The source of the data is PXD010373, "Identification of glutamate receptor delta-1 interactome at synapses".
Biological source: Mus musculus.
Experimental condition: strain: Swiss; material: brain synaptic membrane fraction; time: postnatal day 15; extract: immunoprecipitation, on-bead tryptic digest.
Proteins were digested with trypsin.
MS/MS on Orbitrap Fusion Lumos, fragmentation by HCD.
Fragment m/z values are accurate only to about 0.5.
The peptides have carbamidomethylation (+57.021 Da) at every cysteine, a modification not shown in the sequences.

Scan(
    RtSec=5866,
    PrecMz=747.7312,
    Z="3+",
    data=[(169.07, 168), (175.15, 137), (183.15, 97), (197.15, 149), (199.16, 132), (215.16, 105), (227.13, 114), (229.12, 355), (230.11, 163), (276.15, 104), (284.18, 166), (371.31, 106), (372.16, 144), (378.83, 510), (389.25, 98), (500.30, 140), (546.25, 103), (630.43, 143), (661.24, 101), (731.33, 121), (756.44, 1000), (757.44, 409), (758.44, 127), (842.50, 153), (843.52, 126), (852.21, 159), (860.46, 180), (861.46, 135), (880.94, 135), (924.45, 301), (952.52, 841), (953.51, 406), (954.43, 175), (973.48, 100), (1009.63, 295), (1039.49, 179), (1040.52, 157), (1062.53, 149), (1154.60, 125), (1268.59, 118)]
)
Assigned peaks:
175.15 → y1 +R
546.25 → y4 +ELE
756.44 → y6 +PL
378.83 → y6^2+
952.52 → y8 +PV
1039.49 → y9 +S
1154.60 → y10 +D
1268.59 → y11 +N
276.15 → b2 +QF
389.25 → b3 +I
630.43 → b6 +AGL
731.33 → b7 +T
860.46 → b8 +E
973.48 → b9 +L
371.31 → b3-H2O
372.16 → b3-NH3
500.30 → b5-NH3
842.50 → b8-H2O
757.44 → y6 13C
953.51 → y8 13C
Candidate sequences:
  QFIAGLTELNDSPVPLELER: 0.99
Modifications: none
Precursor error: +1.3 ppm
Matched intensity: 61%
Cleavages seen: 12 of 19
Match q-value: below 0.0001
Neutral mass: 2240.172 Da